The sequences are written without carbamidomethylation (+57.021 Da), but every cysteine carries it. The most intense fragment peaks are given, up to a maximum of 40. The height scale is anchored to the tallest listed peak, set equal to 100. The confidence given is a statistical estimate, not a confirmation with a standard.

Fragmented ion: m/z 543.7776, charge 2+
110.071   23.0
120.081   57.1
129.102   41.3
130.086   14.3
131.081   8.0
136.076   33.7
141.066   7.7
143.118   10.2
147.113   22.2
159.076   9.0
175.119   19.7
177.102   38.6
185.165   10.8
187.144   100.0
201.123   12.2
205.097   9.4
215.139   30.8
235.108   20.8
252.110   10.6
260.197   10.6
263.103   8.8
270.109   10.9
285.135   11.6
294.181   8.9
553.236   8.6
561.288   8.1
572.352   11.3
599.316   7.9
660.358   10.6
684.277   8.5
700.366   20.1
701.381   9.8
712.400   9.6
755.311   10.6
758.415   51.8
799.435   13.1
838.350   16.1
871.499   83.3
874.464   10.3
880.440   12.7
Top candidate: ASEVTTGFFK
Confidence: 0.99
Elemental formula: C50H75N11O16 | Precursor mass error: +1.2 ppm | Share of listed intensity explained: 27% | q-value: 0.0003 | Measured neutral mass: 1085.541 Da | Order not fixed by the main ion series: A1-S2, T6-F8
Fragment matches: F immonium = 120.081; y1-H2O = 129.102; y1-NH3 = 130.086; a2 = 131.081; b2-H2O = 141.066; y1 = 147.113; b2 = 159.076; b3-H2O = 270.109; y2 = 294.181; y5 = 599.316; y6 = 700.366; y7 = 799.435

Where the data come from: The enzyme used for digestion was trypsin. Fragment spectra were generated by HCD and measured on Orbitrap Exploris 480.